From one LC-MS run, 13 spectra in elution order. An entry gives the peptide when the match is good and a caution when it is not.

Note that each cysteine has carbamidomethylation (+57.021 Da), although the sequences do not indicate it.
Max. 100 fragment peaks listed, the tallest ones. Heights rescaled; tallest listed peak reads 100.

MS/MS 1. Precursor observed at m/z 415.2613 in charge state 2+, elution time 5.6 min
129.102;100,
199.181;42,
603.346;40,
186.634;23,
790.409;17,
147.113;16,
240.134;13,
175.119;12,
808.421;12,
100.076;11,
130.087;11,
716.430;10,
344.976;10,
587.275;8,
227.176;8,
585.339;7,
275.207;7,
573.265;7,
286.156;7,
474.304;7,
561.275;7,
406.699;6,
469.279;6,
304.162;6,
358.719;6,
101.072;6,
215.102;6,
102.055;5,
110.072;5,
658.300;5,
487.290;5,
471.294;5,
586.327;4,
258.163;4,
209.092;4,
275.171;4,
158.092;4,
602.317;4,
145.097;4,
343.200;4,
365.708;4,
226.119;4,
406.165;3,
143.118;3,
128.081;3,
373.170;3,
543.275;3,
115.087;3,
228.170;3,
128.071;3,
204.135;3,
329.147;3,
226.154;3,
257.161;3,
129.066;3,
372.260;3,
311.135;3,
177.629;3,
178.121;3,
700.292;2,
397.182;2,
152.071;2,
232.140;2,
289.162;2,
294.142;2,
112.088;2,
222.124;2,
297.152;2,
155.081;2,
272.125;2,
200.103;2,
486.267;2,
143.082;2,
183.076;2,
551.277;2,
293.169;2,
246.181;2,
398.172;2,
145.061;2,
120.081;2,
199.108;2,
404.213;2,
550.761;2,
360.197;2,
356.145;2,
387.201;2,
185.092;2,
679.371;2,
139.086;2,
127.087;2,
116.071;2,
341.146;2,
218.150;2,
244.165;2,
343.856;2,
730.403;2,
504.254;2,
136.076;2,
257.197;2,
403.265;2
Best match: LIEAQKK 95%
Modifications: none
Matched intensity: 45%
Observed mass: 828.508 Da
Stretches of unproven order: none
Ion assignments: Q immonium 101.072; E immonium 102.055; y1-H2O 129.102; y1-NH3 130.087; y1 147.113; a2 199.181; b2 227.176; y2-H2O 257.197; y2 275.207; y5-H2O(2+) 293.169; int EAQ-H2O 311.135; int EAQ 329.147; y6(2+) 358.719; y3 403.265; y4 474.304; y5-H2O 585.339; y5 603.346; y6 716.430

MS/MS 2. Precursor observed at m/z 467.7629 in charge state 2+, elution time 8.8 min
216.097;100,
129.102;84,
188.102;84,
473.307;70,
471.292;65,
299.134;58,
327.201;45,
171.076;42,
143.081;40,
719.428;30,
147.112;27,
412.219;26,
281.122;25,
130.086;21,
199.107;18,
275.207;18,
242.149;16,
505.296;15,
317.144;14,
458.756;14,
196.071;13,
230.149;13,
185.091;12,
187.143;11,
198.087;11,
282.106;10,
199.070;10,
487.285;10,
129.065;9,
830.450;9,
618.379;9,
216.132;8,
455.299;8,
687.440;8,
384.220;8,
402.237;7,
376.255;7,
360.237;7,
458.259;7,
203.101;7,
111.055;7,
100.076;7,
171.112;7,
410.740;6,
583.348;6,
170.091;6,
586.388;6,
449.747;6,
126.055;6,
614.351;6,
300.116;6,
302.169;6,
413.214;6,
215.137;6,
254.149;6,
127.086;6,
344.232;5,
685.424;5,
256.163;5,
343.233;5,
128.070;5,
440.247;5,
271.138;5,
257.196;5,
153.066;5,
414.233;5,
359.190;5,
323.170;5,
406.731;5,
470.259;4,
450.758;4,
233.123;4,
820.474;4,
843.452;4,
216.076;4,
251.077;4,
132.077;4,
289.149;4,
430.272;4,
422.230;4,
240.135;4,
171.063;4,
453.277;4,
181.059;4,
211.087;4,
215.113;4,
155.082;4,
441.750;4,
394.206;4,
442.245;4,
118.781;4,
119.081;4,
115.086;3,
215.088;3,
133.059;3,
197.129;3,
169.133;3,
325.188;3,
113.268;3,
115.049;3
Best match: no confident match
Observed mass: 933.511 Da

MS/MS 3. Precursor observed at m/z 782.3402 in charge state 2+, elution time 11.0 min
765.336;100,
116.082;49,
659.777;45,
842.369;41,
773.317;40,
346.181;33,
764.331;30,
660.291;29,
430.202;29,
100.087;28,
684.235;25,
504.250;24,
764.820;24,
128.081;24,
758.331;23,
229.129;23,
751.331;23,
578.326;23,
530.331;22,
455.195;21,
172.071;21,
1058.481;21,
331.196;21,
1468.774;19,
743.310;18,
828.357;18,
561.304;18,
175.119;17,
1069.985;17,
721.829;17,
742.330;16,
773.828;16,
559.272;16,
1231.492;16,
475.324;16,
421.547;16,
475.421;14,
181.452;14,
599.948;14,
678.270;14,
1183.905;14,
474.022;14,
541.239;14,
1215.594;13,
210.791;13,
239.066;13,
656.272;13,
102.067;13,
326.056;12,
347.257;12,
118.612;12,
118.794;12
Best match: unidentified
Observed mass: 1562.666 Da

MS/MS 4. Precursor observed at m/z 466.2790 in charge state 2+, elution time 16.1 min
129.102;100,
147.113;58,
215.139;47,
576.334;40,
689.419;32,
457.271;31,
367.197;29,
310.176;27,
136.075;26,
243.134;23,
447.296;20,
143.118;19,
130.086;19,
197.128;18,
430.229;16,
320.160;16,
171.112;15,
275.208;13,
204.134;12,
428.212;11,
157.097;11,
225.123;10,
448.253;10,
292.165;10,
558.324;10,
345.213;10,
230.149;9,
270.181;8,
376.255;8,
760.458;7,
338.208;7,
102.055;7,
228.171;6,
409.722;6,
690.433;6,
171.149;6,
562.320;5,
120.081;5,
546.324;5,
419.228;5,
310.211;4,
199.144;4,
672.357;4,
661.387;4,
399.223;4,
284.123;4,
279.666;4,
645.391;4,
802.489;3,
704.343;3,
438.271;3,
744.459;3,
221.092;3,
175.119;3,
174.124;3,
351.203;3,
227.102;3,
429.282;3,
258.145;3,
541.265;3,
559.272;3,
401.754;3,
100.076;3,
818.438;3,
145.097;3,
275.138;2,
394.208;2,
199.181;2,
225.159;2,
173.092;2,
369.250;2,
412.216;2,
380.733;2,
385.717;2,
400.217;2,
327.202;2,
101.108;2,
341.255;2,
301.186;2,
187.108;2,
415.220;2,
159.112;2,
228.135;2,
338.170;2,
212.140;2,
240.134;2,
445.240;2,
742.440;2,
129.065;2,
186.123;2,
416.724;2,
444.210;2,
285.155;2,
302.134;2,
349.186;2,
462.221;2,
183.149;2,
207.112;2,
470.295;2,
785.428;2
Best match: ELIEATKK 99%
Modifications: none
Matched intensity: 54%
Species: Marchantia polymorpha
Observed mass: 930.543 Da
Stretches of unproven order: none
Ion assignments: K immonium 101.108; a1 102.055; y1-H2O 129.102; y1-NH3 130.086; y1 147.113; a2 215.139; b2-H2O 225.123; b2 243.134; y2 275.208; y5-H2O(2+) 279.666; int EAT-H2O 284.123; int ATK 301.186; int EAT 302.134; b3-H2O 338.208; y6(2+) 345.213; y3 376.255; y7(2+) 401.754; int IEAT 415.220; y4-H2O 429.282; int EATK 430.229; y4 447.296; precursor-H2O(2+) 457.271; y5-H2O 558.324; y5 576.334; y6 689.419

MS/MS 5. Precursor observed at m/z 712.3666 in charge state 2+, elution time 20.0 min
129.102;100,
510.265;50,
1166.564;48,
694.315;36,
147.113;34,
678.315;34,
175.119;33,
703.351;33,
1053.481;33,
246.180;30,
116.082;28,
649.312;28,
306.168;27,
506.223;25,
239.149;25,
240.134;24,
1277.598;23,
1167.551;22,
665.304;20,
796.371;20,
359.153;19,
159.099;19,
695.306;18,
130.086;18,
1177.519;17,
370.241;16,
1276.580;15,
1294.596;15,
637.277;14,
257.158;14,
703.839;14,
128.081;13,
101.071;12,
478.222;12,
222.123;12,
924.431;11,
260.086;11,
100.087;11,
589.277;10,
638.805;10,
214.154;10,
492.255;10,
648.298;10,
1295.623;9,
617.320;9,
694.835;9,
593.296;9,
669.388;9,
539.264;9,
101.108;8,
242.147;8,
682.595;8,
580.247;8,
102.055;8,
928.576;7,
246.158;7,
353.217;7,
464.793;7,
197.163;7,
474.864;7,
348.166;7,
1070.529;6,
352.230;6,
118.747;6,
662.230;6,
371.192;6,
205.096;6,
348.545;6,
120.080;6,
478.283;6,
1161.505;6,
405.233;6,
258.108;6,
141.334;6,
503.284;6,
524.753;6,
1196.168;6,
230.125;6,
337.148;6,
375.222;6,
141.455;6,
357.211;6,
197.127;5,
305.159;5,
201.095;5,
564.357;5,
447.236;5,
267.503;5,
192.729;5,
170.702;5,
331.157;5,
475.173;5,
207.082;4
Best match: none found
Observed mass: 1422.719 Da

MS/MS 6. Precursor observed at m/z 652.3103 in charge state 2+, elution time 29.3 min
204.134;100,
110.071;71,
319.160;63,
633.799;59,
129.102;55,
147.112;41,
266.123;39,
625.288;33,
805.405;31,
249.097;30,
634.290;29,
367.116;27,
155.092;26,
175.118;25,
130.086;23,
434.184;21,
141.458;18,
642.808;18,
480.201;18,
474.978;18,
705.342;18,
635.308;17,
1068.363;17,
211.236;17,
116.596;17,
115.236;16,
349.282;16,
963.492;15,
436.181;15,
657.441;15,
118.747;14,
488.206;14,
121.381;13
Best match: unknown
Observed mass: 1302.606 Da

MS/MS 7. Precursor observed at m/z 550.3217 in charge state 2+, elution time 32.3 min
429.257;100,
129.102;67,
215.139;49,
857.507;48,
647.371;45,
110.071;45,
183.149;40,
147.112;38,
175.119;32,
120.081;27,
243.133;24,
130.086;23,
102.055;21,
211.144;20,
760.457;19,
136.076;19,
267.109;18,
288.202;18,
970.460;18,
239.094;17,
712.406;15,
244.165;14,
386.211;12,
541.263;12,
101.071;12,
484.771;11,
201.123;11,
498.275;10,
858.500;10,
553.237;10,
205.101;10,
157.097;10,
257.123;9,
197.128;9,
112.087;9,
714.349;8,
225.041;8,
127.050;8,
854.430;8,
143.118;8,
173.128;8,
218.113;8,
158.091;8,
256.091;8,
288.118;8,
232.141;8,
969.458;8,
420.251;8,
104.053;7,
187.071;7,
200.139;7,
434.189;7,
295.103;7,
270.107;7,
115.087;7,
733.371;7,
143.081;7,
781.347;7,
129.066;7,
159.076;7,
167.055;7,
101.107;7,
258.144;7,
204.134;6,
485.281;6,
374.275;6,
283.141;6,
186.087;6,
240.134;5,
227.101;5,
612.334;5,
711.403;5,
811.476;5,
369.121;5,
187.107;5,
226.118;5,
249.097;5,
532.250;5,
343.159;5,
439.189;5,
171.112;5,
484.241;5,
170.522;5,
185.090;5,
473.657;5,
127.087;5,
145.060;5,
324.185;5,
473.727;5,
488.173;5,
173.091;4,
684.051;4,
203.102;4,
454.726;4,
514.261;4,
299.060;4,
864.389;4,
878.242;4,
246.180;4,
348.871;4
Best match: LEPIGTDKVK 85%
Modifications: none
Matched intensity: 39%
Species: Marchantia polymorpha
Observed mass: 1098.629 Da
Stretches of unproven order: L1-E2, G5-D7
Ion assignments: K immonium 101.107; E immonium 102.055; y1-H2O 129.102; y1-NH3 130.086; y1 147.112; a2 215.139; b2 243.133; y2 246.180; y6(2+) 324.185; y3 374.275; y8-H2O(2+) 420.251; y8(2+) 429.257; int PIGTD 484.241; y9-H2O(2+) 484.771; int PIGTDK 612.334; y6 647.371; y7 760.457; y8 857.507

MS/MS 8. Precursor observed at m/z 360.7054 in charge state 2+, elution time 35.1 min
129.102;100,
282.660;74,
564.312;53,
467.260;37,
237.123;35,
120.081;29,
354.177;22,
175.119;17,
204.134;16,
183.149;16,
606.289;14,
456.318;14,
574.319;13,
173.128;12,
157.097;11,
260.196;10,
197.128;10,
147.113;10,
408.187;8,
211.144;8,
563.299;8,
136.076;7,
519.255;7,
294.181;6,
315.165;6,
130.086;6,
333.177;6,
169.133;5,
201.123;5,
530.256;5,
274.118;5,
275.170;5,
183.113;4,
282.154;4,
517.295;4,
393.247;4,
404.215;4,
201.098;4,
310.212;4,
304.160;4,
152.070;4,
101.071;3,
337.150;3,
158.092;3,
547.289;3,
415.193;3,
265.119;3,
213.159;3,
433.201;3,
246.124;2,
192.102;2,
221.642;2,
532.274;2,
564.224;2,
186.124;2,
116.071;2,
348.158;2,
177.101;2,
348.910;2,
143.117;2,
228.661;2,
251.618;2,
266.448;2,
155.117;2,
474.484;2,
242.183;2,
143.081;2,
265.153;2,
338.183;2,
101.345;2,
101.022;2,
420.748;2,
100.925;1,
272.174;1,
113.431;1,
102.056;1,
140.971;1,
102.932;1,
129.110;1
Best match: not identified
Observed mass: 719.396 Da

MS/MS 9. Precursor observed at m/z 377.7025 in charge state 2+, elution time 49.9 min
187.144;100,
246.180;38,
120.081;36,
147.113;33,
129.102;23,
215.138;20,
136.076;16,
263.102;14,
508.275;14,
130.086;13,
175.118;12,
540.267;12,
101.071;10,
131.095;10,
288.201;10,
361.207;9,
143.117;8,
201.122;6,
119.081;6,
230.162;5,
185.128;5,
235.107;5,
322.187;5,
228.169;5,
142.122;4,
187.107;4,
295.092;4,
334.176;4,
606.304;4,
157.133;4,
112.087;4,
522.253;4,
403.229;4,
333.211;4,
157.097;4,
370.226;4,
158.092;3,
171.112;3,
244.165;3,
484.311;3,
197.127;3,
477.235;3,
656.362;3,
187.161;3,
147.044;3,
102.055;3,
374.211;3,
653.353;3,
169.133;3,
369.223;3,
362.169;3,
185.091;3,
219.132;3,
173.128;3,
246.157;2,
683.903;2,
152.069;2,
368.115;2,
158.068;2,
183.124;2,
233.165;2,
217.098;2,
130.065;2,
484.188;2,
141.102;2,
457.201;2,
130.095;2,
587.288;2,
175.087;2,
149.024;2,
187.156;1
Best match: unidentified
Observed mass: 753.390 Da

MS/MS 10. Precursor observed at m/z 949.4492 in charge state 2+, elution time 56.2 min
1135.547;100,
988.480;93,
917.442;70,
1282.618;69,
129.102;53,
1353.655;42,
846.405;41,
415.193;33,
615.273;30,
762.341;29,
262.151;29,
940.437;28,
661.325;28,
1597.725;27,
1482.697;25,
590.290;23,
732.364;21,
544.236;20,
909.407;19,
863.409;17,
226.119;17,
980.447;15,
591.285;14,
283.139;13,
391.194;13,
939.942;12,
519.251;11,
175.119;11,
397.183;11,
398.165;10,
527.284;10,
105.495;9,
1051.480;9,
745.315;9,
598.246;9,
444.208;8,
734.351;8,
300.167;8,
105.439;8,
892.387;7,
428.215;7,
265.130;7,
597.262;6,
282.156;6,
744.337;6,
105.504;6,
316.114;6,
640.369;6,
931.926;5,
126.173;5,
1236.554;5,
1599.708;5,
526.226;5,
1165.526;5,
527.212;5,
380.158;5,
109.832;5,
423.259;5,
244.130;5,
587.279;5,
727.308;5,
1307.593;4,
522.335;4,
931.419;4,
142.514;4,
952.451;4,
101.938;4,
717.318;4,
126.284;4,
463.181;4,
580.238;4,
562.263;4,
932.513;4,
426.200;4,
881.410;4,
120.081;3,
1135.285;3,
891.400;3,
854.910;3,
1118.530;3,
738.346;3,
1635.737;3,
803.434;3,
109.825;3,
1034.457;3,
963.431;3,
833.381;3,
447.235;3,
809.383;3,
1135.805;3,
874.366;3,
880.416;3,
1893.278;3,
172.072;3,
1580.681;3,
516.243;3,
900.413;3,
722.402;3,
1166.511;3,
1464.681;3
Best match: not identified
Observed mass: 1896.884 Da
Part of the spectrum fits: GNKDEAFFAANAAAQESR/2 at m/z 948.95, with b2 172.072; y1 175.119; y2 262.151; b3 300.167; y3 391.194; b4 415.193; y4 519.251; b5 544.236; y5 590.290; b6 615.273; y6 661.325; y7 732.364; b7 762.341; y8 846.405; b8 909.407; y9 917.442; b9 980.447; y10 988.480; b10 1051.480; y11 1135.547; b11 1165.526; y12 1282.618; b13 1307.593; y13 1353.655; y14 1482.697; y15 1597.725; b16 1635.737

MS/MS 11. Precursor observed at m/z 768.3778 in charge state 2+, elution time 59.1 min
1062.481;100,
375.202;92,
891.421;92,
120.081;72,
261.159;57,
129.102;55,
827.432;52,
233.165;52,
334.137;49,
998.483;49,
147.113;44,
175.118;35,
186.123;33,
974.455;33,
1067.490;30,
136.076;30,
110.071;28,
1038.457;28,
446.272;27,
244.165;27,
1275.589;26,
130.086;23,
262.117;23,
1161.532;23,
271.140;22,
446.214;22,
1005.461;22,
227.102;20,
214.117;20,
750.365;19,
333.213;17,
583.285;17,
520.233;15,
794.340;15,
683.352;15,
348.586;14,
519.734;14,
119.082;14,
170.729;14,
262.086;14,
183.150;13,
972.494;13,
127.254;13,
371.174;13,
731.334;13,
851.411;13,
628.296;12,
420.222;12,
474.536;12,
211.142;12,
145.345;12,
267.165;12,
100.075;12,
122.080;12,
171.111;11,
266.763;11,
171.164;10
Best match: IFNVGNPM[Oxidation]NEASVK 90%
Modifications: oxidation on M8
Matched intensity: 54%
Species: Marchantia polymorpha
Observed mass: 1534.741 Da
Stretches of unproven order: I1-F2, P7-A11, S12-V13
Ion assignments: F immonium 120.081; y1-H2O 129.102; y1-NH3 130.086; y1 147.113; int NV-CO 186.123; int NV 214.117; a2 233.165; b2 261.159; int M[Oxidation]N 262.086; int FN 262.117; int NVG 271.140; y3 333.213; b3 375.202; y8(2+) 446.214; b6-NH3 628.296; y8 891.421; y10-CH4SO 998.483; y9 1005.461; y10 1062.481; y12 1275.589

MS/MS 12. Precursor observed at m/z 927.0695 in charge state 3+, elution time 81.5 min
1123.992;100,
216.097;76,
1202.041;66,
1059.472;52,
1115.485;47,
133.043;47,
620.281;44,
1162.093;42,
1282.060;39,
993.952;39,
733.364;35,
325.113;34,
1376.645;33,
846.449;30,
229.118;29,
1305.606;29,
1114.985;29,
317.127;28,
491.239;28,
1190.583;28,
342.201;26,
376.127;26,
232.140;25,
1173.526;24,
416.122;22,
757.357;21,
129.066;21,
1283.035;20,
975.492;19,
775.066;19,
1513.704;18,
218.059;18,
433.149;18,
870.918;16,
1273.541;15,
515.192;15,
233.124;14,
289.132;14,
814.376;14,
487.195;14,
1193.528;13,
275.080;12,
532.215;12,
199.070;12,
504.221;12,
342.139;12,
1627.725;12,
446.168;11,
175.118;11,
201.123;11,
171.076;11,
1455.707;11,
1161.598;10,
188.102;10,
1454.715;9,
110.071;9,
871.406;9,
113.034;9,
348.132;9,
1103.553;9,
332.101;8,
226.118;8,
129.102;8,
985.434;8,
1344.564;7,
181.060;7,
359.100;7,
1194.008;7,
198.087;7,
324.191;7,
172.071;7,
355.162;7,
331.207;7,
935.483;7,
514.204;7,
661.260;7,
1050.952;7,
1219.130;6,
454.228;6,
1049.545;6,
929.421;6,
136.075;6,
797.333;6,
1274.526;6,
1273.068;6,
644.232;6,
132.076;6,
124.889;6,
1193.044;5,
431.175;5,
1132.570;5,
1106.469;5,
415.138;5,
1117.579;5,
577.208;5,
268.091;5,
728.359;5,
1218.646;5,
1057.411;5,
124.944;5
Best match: unknown
Observed mass: 2778.187 Da

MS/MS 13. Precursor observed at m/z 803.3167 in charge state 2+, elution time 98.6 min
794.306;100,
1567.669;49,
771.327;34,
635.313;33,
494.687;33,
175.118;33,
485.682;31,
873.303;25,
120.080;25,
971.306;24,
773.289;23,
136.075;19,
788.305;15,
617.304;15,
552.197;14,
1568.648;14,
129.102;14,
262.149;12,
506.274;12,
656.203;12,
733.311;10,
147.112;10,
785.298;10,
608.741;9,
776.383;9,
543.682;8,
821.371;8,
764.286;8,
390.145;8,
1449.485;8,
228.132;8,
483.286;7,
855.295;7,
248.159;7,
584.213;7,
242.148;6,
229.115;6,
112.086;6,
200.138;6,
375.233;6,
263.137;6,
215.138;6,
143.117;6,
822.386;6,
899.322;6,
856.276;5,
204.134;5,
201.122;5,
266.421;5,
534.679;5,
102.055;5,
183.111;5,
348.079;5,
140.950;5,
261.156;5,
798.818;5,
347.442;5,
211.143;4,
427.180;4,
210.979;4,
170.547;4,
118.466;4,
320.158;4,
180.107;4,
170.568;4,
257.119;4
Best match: unknown
Observed mass: 1604.619 Da

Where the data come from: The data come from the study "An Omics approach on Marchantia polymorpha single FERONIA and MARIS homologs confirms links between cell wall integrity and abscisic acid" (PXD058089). Biological source: Marchantia polymorpha. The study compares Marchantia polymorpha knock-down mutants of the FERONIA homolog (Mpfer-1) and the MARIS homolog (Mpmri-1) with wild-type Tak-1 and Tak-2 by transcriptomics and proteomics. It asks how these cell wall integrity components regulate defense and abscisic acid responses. Sample details: run type: fraction series; material: thallus with rhizoids; pooled conditions: Tak-1, Tak-2, Mpfer-1, Mpmri-1; extract: strong cation exchange fractionation; fraction: SCX fraction 7. Protease used: trypsin. Precursors were fragmented using HCD; instrument: Q Exactive Plus.